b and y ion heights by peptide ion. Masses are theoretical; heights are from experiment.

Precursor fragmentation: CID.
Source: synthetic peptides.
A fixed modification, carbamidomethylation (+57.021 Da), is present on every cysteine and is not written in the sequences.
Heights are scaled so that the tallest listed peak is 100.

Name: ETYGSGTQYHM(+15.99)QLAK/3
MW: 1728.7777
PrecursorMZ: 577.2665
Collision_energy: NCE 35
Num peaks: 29
218.150 1 y2
230.150 1 y4++
231.098 2 b2
331.234 1 y3
372.197 1 y6++
394.161 1 b3
451.182 1 b4
453.729 6 y7++
459.293 1 y4
517.758 4 y8++
538.214 1 b5
562.736 1 b10++
568.282 8 y9++
595.236 1 b6
596.793 89 y10++
606.328 1 y5
640.309 30 y11++
668.819 100 y12++
696.284 1 b7
743.387 1 y6
750.351 42 y13++
756.825 1 b13++
800.875 1 y14++
824.342 1 b8
906.450 1 y7
987.405 1 b9
1034.509 1 y8
1135.556 1 y9
1192.578 1 y10

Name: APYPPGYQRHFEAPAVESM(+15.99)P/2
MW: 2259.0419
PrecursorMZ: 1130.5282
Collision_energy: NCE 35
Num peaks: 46
332.160 1 b3
429.213 2 b4
479.181 1 y4
526.266 1 b5
578.249 1 y5
583.287 1 b6
649.286 2 y6
693.827 1 y12++
722.344 1 b12++
746.339 13 y7
746.351 13 b7
757.856 4 y13++
757.862 4 b13++
806.389 1 b14++
817.376 6 y8
839.388 1 y14++
841.907 2 b15++
867.899 3 y15++
874.409 2 b8
891.442 17 b16++
916.425 13 y16++
946.419 2 y9
955.963 32 b17++
964.952 100 y17++
999.479 13 b18++
1030.510 3 b9
1046.483 27 y18++
1072.997 74 b19++
1093.487 3 y10
1095.010 2 y19++
1167.569 5 b10
1230.546 1 y11
1314.638 8 b11
1386.647 1 y12
1443.680 15 b12
1514.706 34 y13
1514.718 34 b13
1611.770 4 b14
1677.769 1 y14
1682.807 3 b15
1734.790 2 y15
1781.876 5 b16
1831.843 4 y16
1910.918 2 b17
1928.896 1 y17
1997.950 1 b18

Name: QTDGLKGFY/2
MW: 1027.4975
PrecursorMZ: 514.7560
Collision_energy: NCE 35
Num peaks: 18
182.081 100 y1
230.114 12 b2
329.150 22 y2
345.140 2 b3
386.171 24 y3
400.203 7 y7++
402.162 4 b4
424.219 18 b8++
450.727 1 y8++
514.266 2 y4
515.246 1 b5
627.350 9 y5
643.341 5 b6
684.372 23 y6
700.362 2 b7
799.398 42 y7
847.431 36 b8
900.446 3 y8